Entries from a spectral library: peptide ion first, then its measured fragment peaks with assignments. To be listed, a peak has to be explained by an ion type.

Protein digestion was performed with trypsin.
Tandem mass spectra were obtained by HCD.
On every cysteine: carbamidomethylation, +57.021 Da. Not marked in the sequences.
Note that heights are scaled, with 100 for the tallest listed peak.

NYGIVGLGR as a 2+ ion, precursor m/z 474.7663
143.12 2 int(GI-CO)
158.09 5 y1-NH3
171.11 5 int(GI)
175.12 14 y1
215.11 4 y2-NH3
232.14 4 y2
250.12 55 a2
261.09 9 b2-NH3
278.11 28 b2
318.11 4 b3-NH3
327.20 2 int(GIVG)
335.13 22 b3
385.22 4 y4-NH3
402.25 30 y4
501.31 49 y5
614.40 15 y6
654.39 2 y7-NH3
671.42 100 y7
Confidence in the match: 0.99

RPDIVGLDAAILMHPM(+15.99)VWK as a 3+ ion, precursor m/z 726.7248
147.11 24 y1
159.09 18 immonium W
333.19 17 y2
369.19 16 b3
433.74 27 b8^2
469.26 28 b9^2
504.78 19 b10^2
561.32 19 b11^2
581.34 16 b5
612.35 31 y5-CH4SO
638.36 28 b6
676.35 45 y5
813.41 18 y6
866.47 69 b8
880.44 28 y7-CH4SO
937.51 36 b9
944.45 23 y7
980.55 17 a10
993.53 26 y8-CH4SO
1008.55 100 b10
1057.53 27 y8
1121.63 36 b11
1365.76 16 b13
Confidence in the match: 0.99

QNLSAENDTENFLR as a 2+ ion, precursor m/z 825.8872
175.12 27 y1
225.10 33 b2-H2O
226.08 35 b2-NH3
243.11 61 b2
288.20 7 y2
339.17 13 b3-NH3
356.19 30 b3
391.16 8 int(ENF)
426.20 15 b4-NH3
549.31 16 y4
779.41 37 y6
816.89 29 precursor-H2O^2
817.39 56 precursor-NH3^2
894.43 15 y7
1008.48 54 y8
1120.50 10 y9-NH3
1137.51 67 y9
1208.55 51 y10
1295.58 100 y11
1408.66 42 y12
Confidence in the match: 0.99

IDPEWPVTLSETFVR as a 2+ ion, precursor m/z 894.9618
159.09 8 immonium W
175.12 3 y1
197.13 2 int(PV)
199.11 7 int(PE-CO)
201.12 2 a2
213.09 2 int(DP)
227.10 30 int(PE)
229.12 2 b2
316.13 2 int(EW)
342.13 9 int(DPE)
413.18 15 int(PEW)
455.21 7 b4
522.30 4 y4
528.21 4 int(DPEW)
574.82 3 y10^2
613.30 3 a5
641.29 8 b5
667.86 7 y11^2
738.38 7 y6
780.91 3 y13^2
781.41 3 y13^2 M+1
851.46 4 y7
952.51 12 y8
1051.57 7 y9
1130.61 3 y10-H2O
1131.61 4 y10-NH3
1148.63 100 y10
1334.72 13 y11
1463.74 3 y12
1560.80 2 y13
Confidence in the match: 0.99